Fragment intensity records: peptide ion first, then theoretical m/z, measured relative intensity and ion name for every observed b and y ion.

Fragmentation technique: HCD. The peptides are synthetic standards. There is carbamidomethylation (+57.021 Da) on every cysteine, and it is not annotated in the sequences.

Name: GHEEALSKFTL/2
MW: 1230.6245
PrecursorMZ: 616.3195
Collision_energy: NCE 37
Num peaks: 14
132.102 9 y1
195.088 100 b2
233.150 22 y2
324.130 28 b3
453.173 18 b4
500.248 3 b9^2
508.313 7 y4
524.210 31 b5
550.772 3 b10^2
595.345 5 y5
637.294 25 b6
724.326 14 b7
852.421 4 b8
908.509 3 y8

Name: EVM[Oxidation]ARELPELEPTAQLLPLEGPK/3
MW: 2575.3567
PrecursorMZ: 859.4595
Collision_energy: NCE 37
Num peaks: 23
147.113 5 y1
229.118 2 b2
244.166 10 y2
301.187 33 y3
320.687 2 y6^2
423.213 2 b7^2
430.230 17 y4
471.739 3 b8^2
536.261 3 b9^2
543.314 6 y5
632.369 4 y12^2
640.366 100 y6
732.334 6 b6
753.451 42 y7
845.419 24 b7
866.535 21 y8
994.593 10 y9
1065.630 12 y10
1071.514 27 b9
1166.678 8 y11
1184.598 8 b10
1263.731 13 y12
1313.641 21 b11

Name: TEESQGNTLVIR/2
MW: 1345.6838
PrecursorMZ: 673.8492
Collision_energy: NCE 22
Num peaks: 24
175.119 26 y1
231.098 78 b2
288.203 41 y2
360.140 47 b3
387.271 33 y3
447.172 15 b4
450.767 3 y8^2
494.283 5 y9^2
500.355 18 y4
558.804 36 y10^2
575.231 20 b5
601.403 16 y5
623.325 5 y11^2
632.252 5 b6
715.446 16 y6
746.295 5 b7
772.468 100 y7
847.343 6 b8
900.526 36 y8
960.427 8 b9
987.558 68 y9
1059.495 11 b10
1116.601 58 y10
1172.579 6 b11

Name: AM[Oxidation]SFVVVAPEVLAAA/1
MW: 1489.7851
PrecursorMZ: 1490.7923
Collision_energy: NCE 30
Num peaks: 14
219.080 20 b2
306.112 16 b3
345.213 3 y4
444.282 6 y5
453.180 28 b4
552.249 81 b5
651.317 100 b6
670.377 64 y7
741.414 19 y8
750.385 49 b7
821.423 47 b8
1047.518 9 b10
1146.586 7 b11
1259.670 3 b12

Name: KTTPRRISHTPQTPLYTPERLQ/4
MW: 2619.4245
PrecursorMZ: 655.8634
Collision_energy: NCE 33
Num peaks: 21
147.076 28 y1
260.160 3 y2
321.682 27 y5^2
372.206 6 y6^2
416.262 7 y3
425.914 3 b11^3
468.600 11 b12^3
502.283 9 b13^3
534.634 10 b14^3
545.304 9 y4
572.329 4 b15^3
589.841 8 b10^2
642.357 100 y5
702.397 19 b12^2
743.405 42 y6
752.921 36 b13^2
857.989 46 b15^2
906.468 41 y7
939.521 11 b16^2
1019.552 7 y8
1116.605 6 y9

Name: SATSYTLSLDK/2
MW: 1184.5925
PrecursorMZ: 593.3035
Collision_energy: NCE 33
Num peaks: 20
147.113 19 y1
159.076 100 b2
260.124 31 b3
262.140 40 y2
338.697 1 y6^2
347.156 2 b4
375.224 24 y3
420.229 7 y7^2
462.256 69 y4
463.745 2 y8^2
514.269 3 y9^2
575.340 40 y5
611.267 1 b6
676.388 91 y6
724.351 1 b7
839.451 81 y7
924.467 1 b9
926.483 76 y8
1027.531 58 y9
1098.568 2 y10

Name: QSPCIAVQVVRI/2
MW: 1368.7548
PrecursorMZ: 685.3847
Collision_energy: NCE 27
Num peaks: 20
216.098 12 b2
288.203 9 y2
313.151 2 b3
387.271 6 y3
473.181 1 b4
486.340 7 y4
529.313 1 y9^2
577.839 100 y10^2
586.265 2 b5
614.398 19 y5
619.837 3 b11^2
621.355 4 y11^2
657.302 1 b6
713.467 18 y6
756.371 1 b7
784.504 36 y7
897.588 12 y8
1057.619 6 y9
1154.671 29 y10
1241.703 1 y11

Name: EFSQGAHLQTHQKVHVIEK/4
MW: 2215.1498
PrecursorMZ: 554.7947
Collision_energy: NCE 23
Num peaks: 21
147.113 4 y1
277.118 6 b2
362.721 1 y6^2
389.239 1 y3
487.284 1 y12^3
488.308 1 y4
532.970 7 y13^3
556.650 8 y14^3
559.327 1 y9^2
575.657 82 y15^3
609.851 3 y10^2
609.980 1 b16^3
618.343 14 y16^3
625.367 1 y5
647.354 100 y17^3
690.689 5 b18^3
696.376 7 y18^3
724.435 1 y6
730.423 2 y12^2
798.952 1 y13^2
862.981 1 y15^2

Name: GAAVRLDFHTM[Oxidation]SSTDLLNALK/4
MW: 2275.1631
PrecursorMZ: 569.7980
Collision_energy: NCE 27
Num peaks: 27
129.066 6 b2
147.113 10 y1
200.103 3 b3
228.140 3 b5^2
260.197 7 y2
279.684 7 y5^2
299.171 14 b4
331.234 9 y3
336.226 6 y6^2
445.277 61 y4
531.295 6 y10^2
558.361 60 y5
607.973 8 y16^3
608.301 17 b11^2
651.817 16 b12^2
655.337 3 y12^2
671.445 18 y6
683.383 9 b7
695.333 8 b13^2
710.693 4 b20^3
716.709 11 y19^3
740.388 4 y20^3
745.856 6 b14^2
786.472 12 y7
803.370 100 b15^2
859.912 28 b16^2
887.520 5 y8

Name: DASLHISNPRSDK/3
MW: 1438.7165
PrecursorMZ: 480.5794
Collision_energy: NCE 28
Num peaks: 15
147.113 28 y1
187.071 29 b2
274.103 20 b3
387.187 5 b4
402.204 25 y7^2
458.746 28 y8^2
524.246 11 b5
527.275 100 y9^2
583.817 21 y10^2
602.326 29 y5
627.333 85 y11^2
647.313 31 b12^2
662.852 11 y12^2
803.401 17 y7
916.485 7 y8

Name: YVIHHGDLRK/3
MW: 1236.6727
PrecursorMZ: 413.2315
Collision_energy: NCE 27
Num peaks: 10
147.113 20 y1
263.139 12 b2
363.206 22 y6^2
416.298 17 y3
431.736 35 y7^2
488.278 100 y8^2
537.812 53 y9^2
588.346 16 y5
725.405 40 y6
862.464 11 y7

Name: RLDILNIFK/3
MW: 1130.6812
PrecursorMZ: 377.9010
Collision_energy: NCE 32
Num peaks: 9
147.113 19 y1
270.192 3 b2
294.181 27 y2
385.219 100 b3
407.265 7 y3
498.303 34 b4
521.308 13 y4
611.388 5 b5
725.430 4 b6

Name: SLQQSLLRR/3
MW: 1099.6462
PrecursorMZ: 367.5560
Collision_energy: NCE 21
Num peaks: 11
175.119 1 y1
201.123 7 b2
222.656 1 y3^2
279.198 1 y4^2
322.714 2 y5^2
329.182 1 b3
386.743 13 y6^2
444.304 1 y3
450.772 100 y7^2
507.314 6 y8^2
644.420 1 y5

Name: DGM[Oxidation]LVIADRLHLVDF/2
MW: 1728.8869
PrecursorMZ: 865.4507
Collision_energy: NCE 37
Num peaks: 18
166.086 5 y1
173.056 8 b2
281.113 7 y2
320.091 100 b3
433.175 23 b4
532.244 9 b5
619.322 14 b11^2
630.325 4 y5
675.864 3 b12^2
899.510 11 y7
987.493 6 b9
1014.537 7 y8
1085.574 25 y9
1100.577 11 b10
1198.658 49 y10
1237.636 3 b11
1297.726 19 y11
1410.810 8 y12